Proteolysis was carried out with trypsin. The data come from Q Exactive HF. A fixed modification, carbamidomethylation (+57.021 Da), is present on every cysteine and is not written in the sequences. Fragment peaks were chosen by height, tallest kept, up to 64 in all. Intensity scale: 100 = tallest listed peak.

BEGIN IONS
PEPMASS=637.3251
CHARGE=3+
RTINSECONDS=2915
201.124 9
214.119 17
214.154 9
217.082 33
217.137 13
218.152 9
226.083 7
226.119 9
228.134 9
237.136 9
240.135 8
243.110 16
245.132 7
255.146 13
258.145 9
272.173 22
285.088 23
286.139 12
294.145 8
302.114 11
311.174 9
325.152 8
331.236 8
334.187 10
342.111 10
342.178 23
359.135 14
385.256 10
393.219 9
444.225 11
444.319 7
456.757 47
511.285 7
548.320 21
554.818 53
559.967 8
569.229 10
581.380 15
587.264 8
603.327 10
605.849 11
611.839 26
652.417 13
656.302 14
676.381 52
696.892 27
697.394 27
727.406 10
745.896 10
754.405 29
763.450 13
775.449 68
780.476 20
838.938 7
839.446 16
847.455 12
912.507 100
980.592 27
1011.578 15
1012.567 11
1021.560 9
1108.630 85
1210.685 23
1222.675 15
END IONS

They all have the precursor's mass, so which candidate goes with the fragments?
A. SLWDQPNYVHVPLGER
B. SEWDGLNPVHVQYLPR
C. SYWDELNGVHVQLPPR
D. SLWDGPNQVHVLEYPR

SEWDGLNPVHVQYLPR (B). The counts of b and y ions that match are 1 for A, 15 for B, 1 for C and 4 for D.

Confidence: 0.99
Ion assignments:
- 272.173: y2
- 385.256: y3
- 548.320: y4
- 676.381: y5
- 775.449: y6
- 912.507: y7
- 456.757: y7 2+
- 1011.578: y8
- 1108.630: y9
- 554.818: y9 2+
- 1222.675: y10
- 611.839: y10 2+
- 696.892: y12 2+
- 754.405: y13 2+
- 217.082: b2
- 255.146: y2-NH3
- 603.327: y10-NH3 2+
- 745.896: y13-NH3 2+
- 838.938: y14-NH3 2+
- 228.134: internal LN
- 237.136: internal VH
- 286.139: internal DGL
- 302.114: internal WD
- 311.174: internal NPV
- 334.187: internal PVH
- 359.135: internal WDG
- 697.394: y12 2+ iso1